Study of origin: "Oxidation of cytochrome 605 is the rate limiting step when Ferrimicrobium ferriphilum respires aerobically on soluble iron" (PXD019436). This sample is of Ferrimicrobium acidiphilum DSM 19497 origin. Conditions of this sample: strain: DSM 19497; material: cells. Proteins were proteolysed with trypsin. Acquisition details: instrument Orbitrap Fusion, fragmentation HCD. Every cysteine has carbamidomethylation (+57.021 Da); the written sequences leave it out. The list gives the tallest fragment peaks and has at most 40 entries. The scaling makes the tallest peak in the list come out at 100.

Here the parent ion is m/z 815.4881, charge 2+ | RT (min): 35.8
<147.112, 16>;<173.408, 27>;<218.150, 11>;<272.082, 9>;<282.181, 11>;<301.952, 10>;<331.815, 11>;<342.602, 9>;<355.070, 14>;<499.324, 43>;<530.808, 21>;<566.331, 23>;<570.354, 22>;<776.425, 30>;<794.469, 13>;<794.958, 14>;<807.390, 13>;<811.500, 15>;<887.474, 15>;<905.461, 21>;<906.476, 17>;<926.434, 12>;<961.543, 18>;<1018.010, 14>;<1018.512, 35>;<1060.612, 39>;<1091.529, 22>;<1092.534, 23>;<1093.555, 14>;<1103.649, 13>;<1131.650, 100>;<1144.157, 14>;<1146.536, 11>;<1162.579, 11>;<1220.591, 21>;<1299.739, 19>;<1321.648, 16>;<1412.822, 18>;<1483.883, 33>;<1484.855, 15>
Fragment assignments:
1131.650,b11
499.324,y5
1060.612,b10
1483.883,b15
566.331,b11^2+
570.354,y6
530.808,b10^2+
1299.739,b13
961.543,b9
1412.822,b14
147.112,y1
1103.649,a11
218.150,y2
282.181,PAL internal
Best match: (pyro)-QAIREPVLAVAPALAK
Conf.: 90%
PTMs: cyclisation to pyroglutamate on the N-terminus
Molecular formula: C75H128N20O20
Error: +0.2 ppm
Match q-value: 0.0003
Protein: NADH-quinone oxidoreductase (nqo3, A0A0D8FYQ4)
Location: 763-778
Protein's organism: Ferrimicrobium acidiphilum
Precursor neutral mass: 1628.962 Da
Residues the ladder does not order: Q1-A9, P12-A13